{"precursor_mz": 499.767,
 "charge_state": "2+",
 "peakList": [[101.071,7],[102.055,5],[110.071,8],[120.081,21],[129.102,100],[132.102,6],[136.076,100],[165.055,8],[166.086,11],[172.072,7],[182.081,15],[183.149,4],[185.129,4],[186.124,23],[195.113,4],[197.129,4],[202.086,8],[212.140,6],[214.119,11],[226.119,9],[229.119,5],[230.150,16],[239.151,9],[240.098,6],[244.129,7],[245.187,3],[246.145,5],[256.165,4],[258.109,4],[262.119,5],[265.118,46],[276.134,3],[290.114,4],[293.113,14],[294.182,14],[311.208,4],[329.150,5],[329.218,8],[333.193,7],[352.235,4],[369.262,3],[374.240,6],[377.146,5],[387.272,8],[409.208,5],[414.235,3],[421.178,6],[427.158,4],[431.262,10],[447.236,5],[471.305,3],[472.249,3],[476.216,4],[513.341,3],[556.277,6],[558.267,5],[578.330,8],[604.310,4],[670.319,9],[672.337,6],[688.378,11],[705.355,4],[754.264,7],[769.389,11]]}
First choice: TKVNFDKF
How sure: 99%
Modified residues: none | Calculated mass: 997.5233 Da | Precursor neutral mass: 997.519 Da | Order not shown by the fragments: T1-K2
Annotated peaks: y1+ at 166.09; y2+ at 294.18; y3+ at 409.21; y4+ at 556.28; y5+ at 670.32; y6+ at 769.39; b2+ at 230.15; b3+ at 329.22; b6+ at 705.36; b2-H2O+ at 212.14; b3-H2O+ at 311.21; Imm-F at 120.08

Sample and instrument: Species sampled: Caenorhabditis elegans. Sample conditions: strain: syp-4::ha(ie29); gfp::cosa-1(meIs8); genotype: HA-tagged SYP-4, GFP-tagged COSA-1; material: meiotic nuclei from germline; time: young adult (48 hours after L1); medium: peptone-enriched nematode growth medium with E. coli OP50; treatment: bait: anti-HA antibody (SYP-4::HA); extract: anti-HA immunoprecipitation, in-gel digestion. Proteins were cut into peptides with chymotrypsin.